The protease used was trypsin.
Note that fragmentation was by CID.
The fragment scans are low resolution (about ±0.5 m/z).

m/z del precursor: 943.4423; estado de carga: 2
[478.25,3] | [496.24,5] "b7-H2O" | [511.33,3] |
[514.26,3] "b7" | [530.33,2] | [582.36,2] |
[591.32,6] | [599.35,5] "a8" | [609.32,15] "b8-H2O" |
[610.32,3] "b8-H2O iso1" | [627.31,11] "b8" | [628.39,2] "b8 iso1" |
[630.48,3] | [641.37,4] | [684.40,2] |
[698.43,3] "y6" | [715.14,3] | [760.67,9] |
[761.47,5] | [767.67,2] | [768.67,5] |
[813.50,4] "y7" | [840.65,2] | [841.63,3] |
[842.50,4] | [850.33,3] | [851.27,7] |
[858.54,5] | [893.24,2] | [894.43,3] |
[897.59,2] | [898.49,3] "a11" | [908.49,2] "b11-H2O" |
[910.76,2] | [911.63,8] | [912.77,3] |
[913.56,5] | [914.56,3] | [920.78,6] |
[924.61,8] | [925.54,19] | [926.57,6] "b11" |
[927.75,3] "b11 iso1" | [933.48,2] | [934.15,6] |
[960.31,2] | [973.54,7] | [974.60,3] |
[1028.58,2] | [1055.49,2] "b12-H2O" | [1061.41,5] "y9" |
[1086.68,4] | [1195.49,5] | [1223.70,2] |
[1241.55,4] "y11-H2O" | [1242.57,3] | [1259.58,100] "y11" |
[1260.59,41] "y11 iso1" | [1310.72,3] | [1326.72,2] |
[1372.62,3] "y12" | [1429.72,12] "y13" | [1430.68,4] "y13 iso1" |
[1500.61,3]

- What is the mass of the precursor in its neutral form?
  1884.870 Da, the result of (m/z minus 1.00728) times 2.

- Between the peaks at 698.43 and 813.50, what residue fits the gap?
  The two peaks differ by 115.07; this matches aspartate (D), residue mass 115.03.

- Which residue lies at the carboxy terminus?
  Lysine, symbol K.

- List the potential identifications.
  AIGGSAGLPTTFDM[Oxidation]ESTSK, 99%